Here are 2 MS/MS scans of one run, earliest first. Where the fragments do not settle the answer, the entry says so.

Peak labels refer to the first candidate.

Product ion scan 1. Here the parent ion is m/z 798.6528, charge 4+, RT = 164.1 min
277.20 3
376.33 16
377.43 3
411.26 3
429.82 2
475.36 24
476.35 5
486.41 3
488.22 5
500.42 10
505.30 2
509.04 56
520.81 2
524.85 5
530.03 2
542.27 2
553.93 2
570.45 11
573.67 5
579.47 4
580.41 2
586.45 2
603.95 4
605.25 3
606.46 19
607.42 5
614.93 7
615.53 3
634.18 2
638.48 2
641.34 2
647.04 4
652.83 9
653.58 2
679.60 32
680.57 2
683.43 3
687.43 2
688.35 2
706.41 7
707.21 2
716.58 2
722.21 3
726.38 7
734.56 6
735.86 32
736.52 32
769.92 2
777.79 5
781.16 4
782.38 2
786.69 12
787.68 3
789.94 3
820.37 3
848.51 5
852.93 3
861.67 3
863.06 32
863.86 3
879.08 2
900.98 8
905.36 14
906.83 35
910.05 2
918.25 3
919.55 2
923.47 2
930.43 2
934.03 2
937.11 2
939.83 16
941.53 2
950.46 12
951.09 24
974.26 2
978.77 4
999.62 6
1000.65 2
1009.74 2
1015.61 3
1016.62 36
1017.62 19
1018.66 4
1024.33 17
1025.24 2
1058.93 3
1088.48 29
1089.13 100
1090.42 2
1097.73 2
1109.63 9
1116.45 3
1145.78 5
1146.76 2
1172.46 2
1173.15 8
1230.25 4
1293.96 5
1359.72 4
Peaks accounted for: 376.33 y1 +K[TMT6plex], 475.36 y2 +V, 606.46 y3 +M, 734.56 y4 +Q, 848.51 y5 +N, 1016.62 y7 +PA, 509.04 y7++, 1145.78 y8 +E, 679.60 b10++, 735.86 b11++ +I, 786.69 b12++ +T, 950.46 b15++ +N[Ammonia-loss]AC[Carbamidomethyl], 1024.33 b16++ +F, 1088.48 b17++ +E, 999.62 y7-NH3, 570.45 b8-H2O++, 377.43 y1 iso1, 476.35 y2 iso1, 607.42 y3 iso1, 1000.65 y7-NH3 iso1, 1017.62 y7 iso1, 1146.76 y8 iso1
Candidate: [TMT6plex]-AYHEQLSVAEITN[Ammonia-loss]AC[Carbamidomethyl]FEPANQMVK[TMT6plex] 0.70

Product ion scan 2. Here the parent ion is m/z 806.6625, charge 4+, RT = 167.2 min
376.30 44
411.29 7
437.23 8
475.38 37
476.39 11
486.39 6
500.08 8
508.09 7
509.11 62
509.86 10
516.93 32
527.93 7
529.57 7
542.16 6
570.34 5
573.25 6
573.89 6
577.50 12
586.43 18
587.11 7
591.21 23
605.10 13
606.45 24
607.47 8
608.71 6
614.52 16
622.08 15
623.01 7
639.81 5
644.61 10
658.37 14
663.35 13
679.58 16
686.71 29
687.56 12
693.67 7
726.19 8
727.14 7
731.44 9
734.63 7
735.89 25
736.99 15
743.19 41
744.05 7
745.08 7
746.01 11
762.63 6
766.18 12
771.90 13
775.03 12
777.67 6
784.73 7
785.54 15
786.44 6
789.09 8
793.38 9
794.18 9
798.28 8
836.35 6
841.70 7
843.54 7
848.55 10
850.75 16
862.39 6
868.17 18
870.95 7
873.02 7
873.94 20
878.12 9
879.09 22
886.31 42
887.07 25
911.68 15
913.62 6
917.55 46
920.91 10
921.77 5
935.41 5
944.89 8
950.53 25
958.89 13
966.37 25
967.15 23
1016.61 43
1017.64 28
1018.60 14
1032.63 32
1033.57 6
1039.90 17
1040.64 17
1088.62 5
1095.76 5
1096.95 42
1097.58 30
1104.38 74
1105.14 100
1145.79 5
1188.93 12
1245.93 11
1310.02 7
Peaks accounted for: 376.30 y1 +K[TMT6plex], 475.38 y2 +V, 606.45 y3 +M, 848.55 y5 +NQ, 1016.61 y7 +PA, 509.11 y7++, 1145.79 y8 +E, 486.39 b6++, 586.43 b8++ +TV, 622.08 b9++ +A, 686.71 b10++ +E, 743.19 b11++ +I, 793.38 b12++ +T, 886.31 b14++ +N[Deamidated]A, 966.37 b15++ +C[Carbamidomethyl], 1039.90 b16++ +F, 1104.38 b17++ +E, 1188.93 b19++ +PA, 1245.93 b20++ +N, 476.39 y2 iso1, 607.47 y3 iso1, 1017.64 y7 iso1
Candidate: [TMT6plex]-AYHEQLTVAEITN[Deamidated]AC[Carbamidomethyl]FEPANQMVK[TMT6plex] 0.70 / [TMT6plex]-AYHEQ[Deamidated]LTVAEITNAC[Carbamidomethyl]FEPANQMVK[TMT6plex] 0.10 / [TMT6plex]-AYHEQLTVAEITNAC[Carbamidomethyl]FEPANQMVK[TMT6plex] as its M+1 isotope 0.05
Protein match: Tubulin alpha-1C chain (TUBA1C, Q9BQE3)

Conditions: The sample analysed here came from Homo sapiens. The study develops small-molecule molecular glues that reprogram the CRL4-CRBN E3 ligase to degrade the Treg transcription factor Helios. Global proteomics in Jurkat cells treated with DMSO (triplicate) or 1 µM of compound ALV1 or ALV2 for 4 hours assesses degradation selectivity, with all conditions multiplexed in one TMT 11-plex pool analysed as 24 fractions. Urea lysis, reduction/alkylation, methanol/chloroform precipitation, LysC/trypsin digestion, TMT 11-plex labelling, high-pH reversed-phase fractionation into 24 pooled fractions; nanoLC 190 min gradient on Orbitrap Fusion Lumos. Conditions of this sample: run type: fraction series; strain: Jurkat; material: cells; health: T-cell acute lymphoblastic leukemia cell line; time: 4 hours; tmt channels: vehicle (DMSO) x3, ALV1 1 µM, ALV2 1 µM; fraction: 22. Digestion enzyme: trypsin. Note that the data were acquired on Orbitrap Fusion Lumos with CID fragmentation. Fragment tolerance: 0.5 m/z.